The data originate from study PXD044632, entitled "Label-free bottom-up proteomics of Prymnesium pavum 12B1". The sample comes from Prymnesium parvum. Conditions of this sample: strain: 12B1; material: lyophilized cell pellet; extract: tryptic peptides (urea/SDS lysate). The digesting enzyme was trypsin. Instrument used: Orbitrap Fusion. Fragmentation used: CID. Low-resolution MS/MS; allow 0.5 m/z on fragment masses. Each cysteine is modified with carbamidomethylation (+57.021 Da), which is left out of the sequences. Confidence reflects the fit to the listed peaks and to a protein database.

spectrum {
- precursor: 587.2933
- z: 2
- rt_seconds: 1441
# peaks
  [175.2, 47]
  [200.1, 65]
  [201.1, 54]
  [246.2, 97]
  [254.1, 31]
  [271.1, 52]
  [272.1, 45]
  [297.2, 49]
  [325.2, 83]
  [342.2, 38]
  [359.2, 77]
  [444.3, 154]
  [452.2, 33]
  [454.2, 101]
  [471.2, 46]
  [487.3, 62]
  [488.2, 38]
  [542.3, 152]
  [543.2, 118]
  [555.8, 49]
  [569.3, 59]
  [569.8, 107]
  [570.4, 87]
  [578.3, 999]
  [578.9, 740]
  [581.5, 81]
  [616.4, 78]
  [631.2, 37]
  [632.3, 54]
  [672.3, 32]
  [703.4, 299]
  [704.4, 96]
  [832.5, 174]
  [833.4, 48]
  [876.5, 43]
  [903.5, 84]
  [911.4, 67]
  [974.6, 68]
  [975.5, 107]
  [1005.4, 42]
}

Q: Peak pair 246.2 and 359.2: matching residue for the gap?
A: It works out to 113.0, which fits leucine or isoleucine (L/I) (residue mass 113.1).

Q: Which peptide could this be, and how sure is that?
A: QAAAESEQLAR
Confidence: 99%
Could also be: none

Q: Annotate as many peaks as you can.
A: {"578.3": "precursor-H2O^2", "703.4": "y6", "832.5": "y7", "454.2": "b5-NH3", "246.2": "y2", "704.4": "y6 13C", "903.5": "y8", "325.2": "b4-NH3", "616.4": "y5", "359.2": "y3", "974.6": "y9", "911.4": "b9-NH3", "200.1": "b2", "487.3": "y4", "271.1": "b3", "833.4": "y7 13C", "175.2": "y1", "471.2": "b5", "452.2": "y8^2", "254.1": "b3-NH3"}